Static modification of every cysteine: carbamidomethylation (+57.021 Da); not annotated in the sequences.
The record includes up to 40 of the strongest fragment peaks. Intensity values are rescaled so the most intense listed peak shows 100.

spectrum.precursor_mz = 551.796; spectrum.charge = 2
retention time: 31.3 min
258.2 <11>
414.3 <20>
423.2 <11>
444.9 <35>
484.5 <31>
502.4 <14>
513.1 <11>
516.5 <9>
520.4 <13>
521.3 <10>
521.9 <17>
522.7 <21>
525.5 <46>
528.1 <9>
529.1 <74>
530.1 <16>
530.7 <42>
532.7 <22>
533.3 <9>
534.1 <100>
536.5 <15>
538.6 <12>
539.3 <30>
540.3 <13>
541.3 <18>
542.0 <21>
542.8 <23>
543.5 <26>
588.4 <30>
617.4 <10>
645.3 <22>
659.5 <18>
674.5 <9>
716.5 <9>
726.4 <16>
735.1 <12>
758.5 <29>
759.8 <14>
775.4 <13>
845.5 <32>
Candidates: {"(carb)-SNAAAAALDKK": "unlikely", "SNAAAAALDK(carb)K": "unlikely", "SNAAAAALDKK(carb)": "unlikely"}
Same sequence; the site is what is uncertain.
Measured neutral mass: 1101.577 Da
Annotation, taking the likeliest candidate: y6+ 645.3, y7+ 716.5, b6+ 529.1, y2-NH3+ 258.2, precursor-H2O++ 542.8, b6+ isotope 530.1

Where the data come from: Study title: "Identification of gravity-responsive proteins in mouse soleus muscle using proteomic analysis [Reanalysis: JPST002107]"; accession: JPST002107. Taxonomy: Mus musculus. Sample details: strain: C57BL/6J; material: soleus muscle; treatment: hypergravity. Cleaved with trypsin. Mass spectrometer used: LTQ Orbitrap Elite. Expect fragment mass errors of up to 0.5 m/z.